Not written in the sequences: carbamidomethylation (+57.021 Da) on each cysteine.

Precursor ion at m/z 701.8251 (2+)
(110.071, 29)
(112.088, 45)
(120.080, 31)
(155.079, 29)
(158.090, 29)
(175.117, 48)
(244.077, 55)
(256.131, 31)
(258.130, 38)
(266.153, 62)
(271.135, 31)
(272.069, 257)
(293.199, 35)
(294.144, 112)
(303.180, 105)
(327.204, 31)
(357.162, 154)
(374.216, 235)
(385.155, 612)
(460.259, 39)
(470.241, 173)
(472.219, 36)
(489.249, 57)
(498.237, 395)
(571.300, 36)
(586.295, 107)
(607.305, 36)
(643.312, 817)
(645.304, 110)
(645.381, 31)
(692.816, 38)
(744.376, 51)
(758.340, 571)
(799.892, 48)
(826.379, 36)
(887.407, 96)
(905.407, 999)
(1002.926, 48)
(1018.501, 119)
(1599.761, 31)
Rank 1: [-17.0265]-QCLIFDGPDAGAR [secure, 99%]
Chemical formula: C60H91N17O20S | Monoisotopic mass: 1401.6347 Da | Precursor error: +0.7 ppm | Explained intensity: 87% | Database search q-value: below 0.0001 | Precursor neutral mass: 1401.636 Da | Residues whose order the peaks leave open: Q1-C2, G11-A12
Peak assignments:
y1 175.12
y3 303.18
y4 374.22
y5 489.25
y6 586.30
y7 643.31
y8 758.34
y9 905.41
y10 1018.50
b2 272.07
b3 385.16
b4 498.24
b5 645.30
y1-NH3 158.09
y5-NH3 472.22
y9-H2O 887.41
a2 244.08
a3 357.16
a4 470.24
precursor-H2O^2 692.82
imm(R-NH3) 112.09
imm(F) 120.08

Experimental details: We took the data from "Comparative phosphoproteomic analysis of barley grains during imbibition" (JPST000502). Recorded for this sample: organism: Hordeum vulgare; strain: Golden Promise; material: embryo; extract: phosphopeptide enrichment (HAMMOC, titania). For digestion, trypsin was used. MS/MS acquired on TripleTOF 5600.